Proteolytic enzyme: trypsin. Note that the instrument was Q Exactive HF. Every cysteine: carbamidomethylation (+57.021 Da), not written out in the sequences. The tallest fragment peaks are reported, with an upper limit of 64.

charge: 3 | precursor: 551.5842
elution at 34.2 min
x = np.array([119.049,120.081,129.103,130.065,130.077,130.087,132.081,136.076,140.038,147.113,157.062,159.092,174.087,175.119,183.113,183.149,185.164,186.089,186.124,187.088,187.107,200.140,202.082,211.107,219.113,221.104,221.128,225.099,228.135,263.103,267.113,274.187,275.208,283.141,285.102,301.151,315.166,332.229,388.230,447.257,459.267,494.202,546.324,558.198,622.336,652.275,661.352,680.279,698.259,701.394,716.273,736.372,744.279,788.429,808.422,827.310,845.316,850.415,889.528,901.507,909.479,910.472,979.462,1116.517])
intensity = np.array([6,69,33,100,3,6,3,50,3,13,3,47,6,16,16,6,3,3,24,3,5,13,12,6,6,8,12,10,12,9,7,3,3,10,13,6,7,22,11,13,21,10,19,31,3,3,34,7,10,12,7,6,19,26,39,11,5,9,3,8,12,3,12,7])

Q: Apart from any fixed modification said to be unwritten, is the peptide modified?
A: Modified: yes (oxidation on M2).

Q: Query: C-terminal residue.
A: Lysine, i.e. K.

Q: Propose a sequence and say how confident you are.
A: HM(ox)GTDWTFDVDGKK
How sure: 0.99
Other possibilities: none in contention

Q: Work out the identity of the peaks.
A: 120.08: immonium F, 129.10: y_1-H2O+, 130.09: y_1-NH3+, 147.11: y_1+, 159.09: immonium W, 221.10: b_2-CH4SO+, 275.21: y_2+, 285.10: b_2+, 301.15: DGK internal, 332.23: y_3+, 447.26: y_4+, 494.20: b_5-CH4SO+, 546.32: y_5+, 558.20: b_5+, 661.35: y_6+, 680.28: b_6-CH4SO+, 744.28: b_6+, 808.42: y_7+, 827.31: b_7-H2O+

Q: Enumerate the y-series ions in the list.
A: y1, y2, y3, y4, y5, y6 and y7.

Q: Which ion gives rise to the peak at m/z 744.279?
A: m/z: 744.279 | Ion: b_6+ | Description: the first 6 residues (HMGTDW), charge 1+

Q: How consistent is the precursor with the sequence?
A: The expected m/z is 551.5840, making the error +0.4 ppm.

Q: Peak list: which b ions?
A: b2, b5 and b6.